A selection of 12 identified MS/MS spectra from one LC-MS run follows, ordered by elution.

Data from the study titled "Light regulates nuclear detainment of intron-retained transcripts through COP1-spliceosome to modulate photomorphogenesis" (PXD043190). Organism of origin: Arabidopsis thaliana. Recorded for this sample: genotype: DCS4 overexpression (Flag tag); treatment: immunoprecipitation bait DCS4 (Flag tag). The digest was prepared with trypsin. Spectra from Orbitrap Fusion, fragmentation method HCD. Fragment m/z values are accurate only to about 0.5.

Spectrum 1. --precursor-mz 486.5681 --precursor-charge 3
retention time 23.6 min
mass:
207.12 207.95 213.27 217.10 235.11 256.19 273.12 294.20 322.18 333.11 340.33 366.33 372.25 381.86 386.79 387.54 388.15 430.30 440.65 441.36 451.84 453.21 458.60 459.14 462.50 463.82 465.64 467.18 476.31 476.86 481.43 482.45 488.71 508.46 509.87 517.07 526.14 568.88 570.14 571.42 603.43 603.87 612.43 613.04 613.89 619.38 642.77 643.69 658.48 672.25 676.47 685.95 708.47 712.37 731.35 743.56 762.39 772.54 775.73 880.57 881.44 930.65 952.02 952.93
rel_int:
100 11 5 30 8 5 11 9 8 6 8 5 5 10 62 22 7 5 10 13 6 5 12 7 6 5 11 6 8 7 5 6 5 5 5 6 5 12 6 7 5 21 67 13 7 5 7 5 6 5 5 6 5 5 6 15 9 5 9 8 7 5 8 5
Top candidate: SFSGQAHGHSPAFK
Estimated confidence: 0.99
Other possibilities: none found
Matched peaks: 743.56: y7, 372.25: y7++, 880.57: y8 +H, 440.65: y8++, 476.31: y9++ +A, 568.88: y11++ +GQ, 612.43: y12++ +S, 685.95: y13++ +F, 235.11: b2 +SF, 322.18: b3 +S, 386.79: b8++, 217.10: b2-H2O, 207.12: a2, 294.20: y2 or a3

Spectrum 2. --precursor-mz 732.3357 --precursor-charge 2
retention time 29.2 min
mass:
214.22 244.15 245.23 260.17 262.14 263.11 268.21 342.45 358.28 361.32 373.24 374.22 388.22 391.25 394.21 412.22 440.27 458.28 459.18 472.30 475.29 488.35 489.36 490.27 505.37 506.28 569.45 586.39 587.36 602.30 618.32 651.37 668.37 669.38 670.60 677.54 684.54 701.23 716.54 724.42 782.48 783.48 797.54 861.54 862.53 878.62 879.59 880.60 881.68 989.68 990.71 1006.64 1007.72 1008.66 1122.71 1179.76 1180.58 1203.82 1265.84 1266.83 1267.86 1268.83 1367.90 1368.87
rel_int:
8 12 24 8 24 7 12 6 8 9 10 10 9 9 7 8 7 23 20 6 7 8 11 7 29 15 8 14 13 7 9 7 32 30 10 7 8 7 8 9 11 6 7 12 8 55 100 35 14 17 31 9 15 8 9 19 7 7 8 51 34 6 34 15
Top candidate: PTSGDQPLYNEDK
Estimated confidence: 0.99
Other possibilities: none found
Matched peaks: 262.14: y2 +DK, 391.25: y3 +E, 505.37: y4 +N, 668.37: y5 +Y, 878.62: y7 +PL, 1006.64: y8 +Q, 458.28: b5, 586.39: b6 +Q, 244.15: y2-H2O, 245.23: y2-NH3, 373.24: y3-H2O, 374.22: y3-NH3, 488.35: y4-NH3, 651.37: y5-NH3, 861.54: y7-NH3, 268.21: b3-H2O, 440.27: b5-H2O, 862.53: y7-NH3 isotope

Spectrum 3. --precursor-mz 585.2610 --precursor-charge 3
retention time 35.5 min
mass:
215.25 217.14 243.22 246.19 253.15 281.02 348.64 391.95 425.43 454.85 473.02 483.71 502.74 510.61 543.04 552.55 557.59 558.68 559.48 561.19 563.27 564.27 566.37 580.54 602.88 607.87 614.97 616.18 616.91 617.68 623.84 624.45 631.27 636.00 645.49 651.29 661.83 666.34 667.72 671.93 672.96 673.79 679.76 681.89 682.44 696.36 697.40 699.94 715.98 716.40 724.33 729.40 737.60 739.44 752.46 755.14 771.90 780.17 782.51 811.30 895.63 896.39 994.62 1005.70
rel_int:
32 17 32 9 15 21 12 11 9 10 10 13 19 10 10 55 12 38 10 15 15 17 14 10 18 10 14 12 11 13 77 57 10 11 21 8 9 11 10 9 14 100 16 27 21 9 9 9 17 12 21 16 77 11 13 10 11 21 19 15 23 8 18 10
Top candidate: IETGHEDIVHDVQM[Oxidation]D
Estimated confidence: 0.99
Other possibilities: none found
Matched peaks: 281.02: y2 +M[Oxidation]D, 243.22: b2 +IE, 782.51: b7, 391.95: b7++, 895.63: b8 +I, 994.62: b9 +V, 566.37: b10++ +H, 623.84: b11++ +D, 673.79: b12++ +V, 737.60: b13++ +Q, 811.30: b14++ +M[Oxidation], 215.25: a2

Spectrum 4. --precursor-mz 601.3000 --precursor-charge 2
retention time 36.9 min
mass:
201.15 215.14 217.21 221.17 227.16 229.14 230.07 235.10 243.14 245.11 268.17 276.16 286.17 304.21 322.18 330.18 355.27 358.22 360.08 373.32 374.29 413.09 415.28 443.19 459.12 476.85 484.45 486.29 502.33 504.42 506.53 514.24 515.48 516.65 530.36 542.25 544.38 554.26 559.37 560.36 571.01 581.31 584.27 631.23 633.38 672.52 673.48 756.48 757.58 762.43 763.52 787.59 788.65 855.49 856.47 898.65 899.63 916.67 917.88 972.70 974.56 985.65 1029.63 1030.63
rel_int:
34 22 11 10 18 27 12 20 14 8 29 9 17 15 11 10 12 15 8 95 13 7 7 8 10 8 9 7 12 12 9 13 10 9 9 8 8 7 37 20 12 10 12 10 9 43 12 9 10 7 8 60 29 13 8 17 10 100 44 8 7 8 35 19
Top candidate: ATIEDLGEPEK
Estimated confidence: 0.99
Other possibilities: none found
Matched peaks: 276.16: y2 +EK, 373.32: y3 +P, 502.33: y4 +E, 559.37: y5 +G, 672.52: y6 +L, 787.59: y7 +D, 916.67: y8 +E, 459.12: y8++, 1029.63: y9 +I, 286.17: b3 +ATI, 415.28: b4 +E, 530.36: b5 +D, 355.27: y3-H2O, 268.17: b3-H2O, 374.29: y3 isotope, 673.48: y6 isotope, 788.65: y7 isotope, 1030.63: y9 isotope

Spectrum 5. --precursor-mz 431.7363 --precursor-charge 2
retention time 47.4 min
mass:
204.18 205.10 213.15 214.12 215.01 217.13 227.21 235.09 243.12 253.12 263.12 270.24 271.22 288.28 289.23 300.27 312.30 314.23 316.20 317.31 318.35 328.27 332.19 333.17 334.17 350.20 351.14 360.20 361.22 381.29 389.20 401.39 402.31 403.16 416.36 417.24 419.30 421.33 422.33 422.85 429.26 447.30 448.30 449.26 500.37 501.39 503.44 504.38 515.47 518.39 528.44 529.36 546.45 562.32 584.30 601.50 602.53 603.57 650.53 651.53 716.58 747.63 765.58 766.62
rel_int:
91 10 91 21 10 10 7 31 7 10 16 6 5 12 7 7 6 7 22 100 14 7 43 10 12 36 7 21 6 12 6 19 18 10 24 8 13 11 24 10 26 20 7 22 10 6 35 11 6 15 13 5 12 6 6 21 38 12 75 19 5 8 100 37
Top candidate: PDFSVLGK
Estimated confidence: 0.99
Other possibilities: none found
Matched peaks: 204.18: y2 +GK, 317.31: y3 +L, 416.36: y4 +V, 503.44: y5 +S, 650.53: y6 +F, 765.58: y7 +D, 213.15: b2 +PD, 360.20: b3 +F, 447.30: b4 +S, 546.45: b5 +V, 716.58: b7 +LG, 300.27: y3-NH3, 429.26: b4-H2O, 332.19: a3, 419.30: a4, 518.39: a5, 422.85: precursor-H2O++, 361.22: b3 isotope, 417.24: y4 isotope, 448.30: b4 isotope, 504.38: y5 isotope, 651.53: y6 isotope, 766.62: y7 isotope

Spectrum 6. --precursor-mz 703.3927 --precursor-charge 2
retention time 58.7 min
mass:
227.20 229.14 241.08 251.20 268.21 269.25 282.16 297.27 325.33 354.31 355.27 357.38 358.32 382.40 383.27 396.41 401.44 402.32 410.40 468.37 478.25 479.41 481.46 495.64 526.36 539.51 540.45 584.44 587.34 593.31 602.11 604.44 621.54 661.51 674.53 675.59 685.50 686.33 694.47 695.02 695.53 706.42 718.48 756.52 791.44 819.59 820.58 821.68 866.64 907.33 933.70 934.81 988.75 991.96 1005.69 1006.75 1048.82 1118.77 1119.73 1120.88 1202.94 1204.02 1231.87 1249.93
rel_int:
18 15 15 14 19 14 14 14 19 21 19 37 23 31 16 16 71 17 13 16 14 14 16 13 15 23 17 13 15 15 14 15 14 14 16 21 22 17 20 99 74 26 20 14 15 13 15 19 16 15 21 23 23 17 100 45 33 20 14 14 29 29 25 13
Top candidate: RESTLGFVDLLR
Estimated confidence: 0.99
Other possibilities: none found
Matched peaks: 401.44: y3 +LLR, 819.59: y7, 410.40: y7++, 1120.88: y10 +STL, 1249.93: y11 +E, 587.34: b5, 791.44: b7 +GF, 1005.69: b9 +VD, 1118.77: b10 +L, 1231.87: b11 +L, 268.21: b2-H2O, 694.47: precursor-H2O++, 402.32: y3 isotope, 1006.75: b9 isotope, 1119.73: b10 isotope

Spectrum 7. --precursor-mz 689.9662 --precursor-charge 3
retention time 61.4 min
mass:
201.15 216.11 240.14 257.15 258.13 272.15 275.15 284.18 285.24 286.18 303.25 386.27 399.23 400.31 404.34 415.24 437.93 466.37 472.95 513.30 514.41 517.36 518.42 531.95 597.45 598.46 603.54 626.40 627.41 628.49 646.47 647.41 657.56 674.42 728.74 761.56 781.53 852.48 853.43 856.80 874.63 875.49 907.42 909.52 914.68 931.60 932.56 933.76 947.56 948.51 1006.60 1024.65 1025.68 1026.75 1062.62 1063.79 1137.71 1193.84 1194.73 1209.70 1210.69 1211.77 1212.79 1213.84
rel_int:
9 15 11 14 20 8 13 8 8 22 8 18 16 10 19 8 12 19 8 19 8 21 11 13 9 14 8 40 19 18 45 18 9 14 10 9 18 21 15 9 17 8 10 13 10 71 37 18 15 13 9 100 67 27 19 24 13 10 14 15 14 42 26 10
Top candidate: NTLDGLNMFDGTDAHYFH
Estimated confidence: 0.85
Other possibilities: none found
Matched peaks: 303.25: y2 +FH, 466.37: y3 +Y, 674.42: y5 +AH, 947.56: y8 +GTD, 1062.62: y9 +D, 531.95: y9++, 216.11: b2 +NT, 1006.60: b9

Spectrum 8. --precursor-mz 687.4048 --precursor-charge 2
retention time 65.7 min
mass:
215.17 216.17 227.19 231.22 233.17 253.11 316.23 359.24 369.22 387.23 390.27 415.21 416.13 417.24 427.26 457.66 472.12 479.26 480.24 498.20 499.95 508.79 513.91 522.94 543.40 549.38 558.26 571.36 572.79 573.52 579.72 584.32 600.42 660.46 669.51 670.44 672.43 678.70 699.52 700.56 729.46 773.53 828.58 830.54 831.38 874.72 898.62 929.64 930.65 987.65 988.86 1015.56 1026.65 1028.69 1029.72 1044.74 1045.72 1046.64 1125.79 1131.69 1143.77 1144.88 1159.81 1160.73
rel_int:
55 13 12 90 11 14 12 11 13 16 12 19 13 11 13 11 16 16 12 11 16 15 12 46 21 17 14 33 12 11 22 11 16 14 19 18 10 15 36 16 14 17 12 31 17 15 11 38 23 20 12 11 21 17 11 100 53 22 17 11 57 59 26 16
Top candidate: TLTEKPFGIGVVL
Estimated confidence: 0.99
Other possibilities: none found
Matched peaks: 231.22: y2 +VL, 387.23: y4 +GV, 929.64: y9, 1159.81: y11 +TE, 215.17: b2 +TL, 316.23: b3 +T, 573.52: b5 +EK, 987.65: b9, 1044.74: b10 +G, 522.94: b10++, 1143.77: b11 +V, 427.26: b4-H2O, 1026.65: b10-H2O, 1125.79: b11-H2O, 678.70: precursor-H2O++, 930.65: y9 isotope, 1045.72: b10 isotope, 1160.73: y11 isotope

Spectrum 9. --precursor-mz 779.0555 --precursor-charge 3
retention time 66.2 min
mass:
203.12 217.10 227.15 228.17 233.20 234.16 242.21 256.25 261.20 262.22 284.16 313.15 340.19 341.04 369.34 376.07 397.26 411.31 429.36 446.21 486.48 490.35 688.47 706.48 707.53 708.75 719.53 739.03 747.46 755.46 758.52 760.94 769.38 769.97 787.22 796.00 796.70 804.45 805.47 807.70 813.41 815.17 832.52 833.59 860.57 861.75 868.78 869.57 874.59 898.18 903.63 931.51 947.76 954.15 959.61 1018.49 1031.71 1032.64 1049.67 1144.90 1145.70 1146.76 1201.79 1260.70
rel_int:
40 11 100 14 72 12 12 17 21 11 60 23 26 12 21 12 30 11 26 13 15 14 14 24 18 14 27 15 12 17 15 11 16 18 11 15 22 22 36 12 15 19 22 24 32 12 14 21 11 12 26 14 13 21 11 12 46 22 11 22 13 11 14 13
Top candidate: FIDNTDPAGIDHQIAQLGPELA
Estimated confidence: 0.99
Other possibilities: none found
Matched peaks: 203.12: y2 +LA, 429.36: y4 +PE, 486.48: y5 +G, 261.20: b2 +FI, 376.07: b3 +D, 490.35: b4 +N, 706.48: b6 +TD, 874.59: b8 +PA, 931.51: b9 +G, 769.38: b14++, 954.15: b18++, 411.31: y4-H2O, 796.00: b15-H2O++, 233.20: a2

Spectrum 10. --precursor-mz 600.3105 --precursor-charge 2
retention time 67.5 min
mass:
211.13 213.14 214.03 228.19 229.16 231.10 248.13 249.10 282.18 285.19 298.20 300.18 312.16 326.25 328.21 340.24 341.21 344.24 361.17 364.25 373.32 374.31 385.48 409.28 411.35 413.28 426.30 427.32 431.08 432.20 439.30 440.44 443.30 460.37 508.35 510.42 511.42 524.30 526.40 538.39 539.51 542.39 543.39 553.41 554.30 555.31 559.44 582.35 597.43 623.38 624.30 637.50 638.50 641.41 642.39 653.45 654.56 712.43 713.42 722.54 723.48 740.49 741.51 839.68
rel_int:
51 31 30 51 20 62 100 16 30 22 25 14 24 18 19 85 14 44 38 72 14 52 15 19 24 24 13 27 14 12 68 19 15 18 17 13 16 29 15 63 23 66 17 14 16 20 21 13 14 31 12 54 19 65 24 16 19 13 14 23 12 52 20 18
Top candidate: DSPLEVVVLND
Estimated confidence: 0.99
Other possibilities: none found
Matched peaks: 248.13: y2 +ND, 361.17: y3 +L, 460.37: y4 +V, 559.44: y5 +V, 300.18: b3 +DSP, 413.28: b4 +L, 542.39: b5 +E, 641.41: b6 +V, 740.49: b7 +V, 443.30: y4-NH3, 282.18: b3-H2O, 524.30: b5-H2O, 623.38: b6-H2O, 722.54: b7-H2O, 543.39: b5 isotope, 624.30: b6-H2O isotope, 642.39: b6 isotope, 723.48: b7-H2O isotope, 741.51: b7 isotope

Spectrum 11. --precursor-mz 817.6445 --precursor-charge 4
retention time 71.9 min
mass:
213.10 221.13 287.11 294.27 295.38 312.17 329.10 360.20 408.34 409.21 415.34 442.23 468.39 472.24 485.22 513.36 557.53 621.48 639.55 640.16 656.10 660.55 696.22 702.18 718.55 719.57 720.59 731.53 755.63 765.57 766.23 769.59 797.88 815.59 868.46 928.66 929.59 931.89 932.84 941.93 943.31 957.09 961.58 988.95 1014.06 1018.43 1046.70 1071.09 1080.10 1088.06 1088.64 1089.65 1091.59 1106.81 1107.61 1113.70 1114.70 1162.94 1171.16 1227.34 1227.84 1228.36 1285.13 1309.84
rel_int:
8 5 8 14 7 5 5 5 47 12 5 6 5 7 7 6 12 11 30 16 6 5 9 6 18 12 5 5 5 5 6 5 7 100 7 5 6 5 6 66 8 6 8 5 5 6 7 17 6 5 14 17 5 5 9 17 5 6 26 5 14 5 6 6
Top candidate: SPSGIANSSYFDSHSQTDPLTFLPPGFLER
Estimated confidence: 0.90
Other possibilities: none found
Matched peaks: 621.48: y5, 718.55: y6 +P, 815.59: y7 +P, 408.34: y7++, 928.66: y8 +L, 442.23: b5, 513.36: b6 +A, 769.59: b15++, 1046.70: b20++, 1227.34: b23++ +TFL

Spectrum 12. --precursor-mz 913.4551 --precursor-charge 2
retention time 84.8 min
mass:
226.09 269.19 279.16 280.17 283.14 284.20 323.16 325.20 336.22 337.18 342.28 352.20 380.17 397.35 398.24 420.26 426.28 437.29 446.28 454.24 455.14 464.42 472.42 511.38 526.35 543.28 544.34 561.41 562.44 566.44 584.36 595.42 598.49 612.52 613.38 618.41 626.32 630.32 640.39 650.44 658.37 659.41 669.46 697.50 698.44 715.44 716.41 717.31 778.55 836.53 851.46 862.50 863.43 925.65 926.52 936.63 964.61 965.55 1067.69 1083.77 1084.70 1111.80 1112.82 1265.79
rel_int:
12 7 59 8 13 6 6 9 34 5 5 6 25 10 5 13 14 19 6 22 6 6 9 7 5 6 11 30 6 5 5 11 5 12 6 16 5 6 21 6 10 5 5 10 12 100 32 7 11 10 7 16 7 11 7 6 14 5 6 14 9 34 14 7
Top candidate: WPLGWPVGAFPGPQGPY
Estimated confidence: 0.99
Other possibilities: none found
Matched peaks: 279.16: y2 +PY, 336.22: y3 +G, 464.42: y4 +Q, 561.41: y5 +P, 618.41: y6 +G, 715.44: y7 +P, 862.50: y8 +F, 284.20: b2 +WP, 397.35: b3 +L, 454.24: b4 +G, 640.39: b5 +W, 836.53: b7 +PV, 964.61: b9 +GA, 1111.80: b10 +F, 1265.79: b12 +PG, 446.28: y4-H2O, 543.28: y5-H2O, 544.34: y5-NH3, 697.50: y7-H2O, 698.44: y7-NH3, 437.29: b4-NH3, 426.28: a4, 936.63: a9, 455.14: b4 isotope, 562.44: y5 isotope, 716.41: y7 isotope, 863.43: y8 isotope, 965.55: b9 isotope, 1112.82: b10 isotope